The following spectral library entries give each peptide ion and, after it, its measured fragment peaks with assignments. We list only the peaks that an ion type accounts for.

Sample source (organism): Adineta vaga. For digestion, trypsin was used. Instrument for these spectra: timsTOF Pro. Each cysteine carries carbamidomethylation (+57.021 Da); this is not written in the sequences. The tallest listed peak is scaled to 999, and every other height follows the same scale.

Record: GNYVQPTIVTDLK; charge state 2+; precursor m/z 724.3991
260.196  36 (y2)
307.139  19 (a3)
335.136  168 (b3)
375.229  19 (y3)
391.196  19 (internal-YVQ)
406.210  44 (a4)
417.176  40 (b4-NH3)
434.205  131 (b4)
476.274  106 (y4)
498.795  48 (y9-H2O^2)
534.267  33 (a5)
545.238  37 (b5-NH3)
562.263  43 (b5)
575.342  132 (y5)
627.340  68 (internal-PTIVTD)
688.432  36 (y6)
789.471  44 (y7)
856.424  16 (b8-NH3)
868.516  75 (y8-H2O)
886.526  999 (y8)
1014.584  417 (y9)
1113.654  145 (y10)
Est. probability: 99%